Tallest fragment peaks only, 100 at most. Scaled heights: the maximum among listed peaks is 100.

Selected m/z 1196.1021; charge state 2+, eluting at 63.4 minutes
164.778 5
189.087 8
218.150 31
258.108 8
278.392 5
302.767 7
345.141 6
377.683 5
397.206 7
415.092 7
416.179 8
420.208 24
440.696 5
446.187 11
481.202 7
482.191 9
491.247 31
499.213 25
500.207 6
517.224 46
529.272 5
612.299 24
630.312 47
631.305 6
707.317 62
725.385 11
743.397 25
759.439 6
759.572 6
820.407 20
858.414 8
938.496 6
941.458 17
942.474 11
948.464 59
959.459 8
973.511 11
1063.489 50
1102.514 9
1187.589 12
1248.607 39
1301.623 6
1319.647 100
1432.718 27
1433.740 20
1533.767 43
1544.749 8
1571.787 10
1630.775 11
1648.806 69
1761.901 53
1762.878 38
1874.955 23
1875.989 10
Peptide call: TSEQALLDTIAK[+57.0215]DGAISEASDAK [very likely]
Modifications: carbamidomethylation on K12; Molecular formula: C99H167N27O41; Intensity explained: 85%; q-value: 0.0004; Protein: ATP synthase subunit alpha, mitochondrial (blw, P35381); Location: 516-538; Protein's organism: Drosophila melanogaster; Measured neutral mass: 2390.190 Da; Order not fixed by the main ion series: T1-S2, E3-Q4, G14-A15, S17-E18, S20-D21, A22-K23
Fragment annotation: y2 218.150, y4 420.208, y5 491.247, y7 707.317, y8 820.407, y10 948.464, y11 1063.489, y12 1248.607, y13 1319.647, y14 1432.718, y15 1533.767, y16 1648.806, y17 1761.901, y18 1874.955, y19(2+) 973.511, b2 189.087, b4 446.187, b5 517.224, b6 630.312, b7 743.397, b8 858.414, b9 959.459, b15 1571.787, y13-H2O 1301.623, y16-H2O 1630.775, b5-H2O 499.213, b5-NH3 500.207, b6-H2O 612.299, b7-H2O 725.385, b9-H2O 941.458, b18-NH3(2+) 942.474, prec-NH3(2+) 1187.589, int(EQ) 258.108, int(SEQ) 345.141, int(SEQA) 416.179

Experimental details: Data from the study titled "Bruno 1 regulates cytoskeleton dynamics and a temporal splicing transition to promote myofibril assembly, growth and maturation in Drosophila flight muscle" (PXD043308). Sample source (organism): Drosophila melanogaster. Conditions of this sample: material: flight muscle. The digest was prepared with trypsin. Instrument used: Q Exactive HF. Fragmentation used: HCD.